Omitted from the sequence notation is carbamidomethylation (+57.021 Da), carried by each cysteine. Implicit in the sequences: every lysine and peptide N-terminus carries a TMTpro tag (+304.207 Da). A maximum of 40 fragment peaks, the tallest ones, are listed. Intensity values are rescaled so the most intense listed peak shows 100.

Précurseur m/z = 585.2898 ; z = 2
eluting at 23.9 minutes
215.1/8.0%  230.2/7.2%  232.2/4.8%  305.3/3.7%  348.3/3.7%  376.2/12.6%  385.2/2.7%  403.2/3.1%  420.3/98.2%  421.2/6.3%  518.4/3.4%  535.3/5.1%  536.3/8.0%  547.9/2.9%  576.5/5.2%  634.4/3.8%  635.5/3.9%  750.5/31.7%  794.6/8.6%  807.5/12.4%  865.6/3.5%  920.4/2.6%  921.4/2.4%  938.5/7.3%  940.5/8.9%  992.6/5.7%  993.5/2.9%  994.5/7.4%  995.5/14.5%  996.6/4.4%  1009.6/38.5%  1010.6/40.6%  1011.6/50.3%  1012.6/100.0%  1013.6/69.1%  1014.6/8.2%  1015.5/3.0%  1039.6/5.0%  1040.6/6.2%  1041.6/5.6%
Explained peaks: 215.1 is y2-NH3+ | 232.2 is y2+ | 348.3 is a1+ | 376.2 is b1+ | 403.2 is y4-NH3+ | 420.3 is y4+ | 421.2 is y4+ 13C | 535.3 is y5+ | 536.3 is b2+ | 576.5 is parent-H2O++ | 634.4 is y6+ | 635.5 is b3+ | 750.5 is b4+ | 794.6 is y7+ | 807.5 is b5+ | 920.4 is b6-H2O+ | 938.5 is b6+ | 995.5 is b7+ | 996.6 is b7+ 13C
Sequence: ACVDGMGR
Posterior probability: 99%
Modifications: only the fixed ones
Elemental formula: C40[13C]7H81N13[15N]2O15S2
Explained intensity: 39%
Bond coverage: 7 of 7
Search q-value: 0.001
Observed mass: 1168.565 Da

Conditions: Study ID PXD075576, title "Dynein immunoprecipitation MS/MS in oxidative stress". Species of origin: Homo sapiens. The proteins were cleaved with trypsin. These are HCD spectra acquired on Orbitrap Eclipse. Fragments were measured at unit resolution, so match them within 0.5 m/z.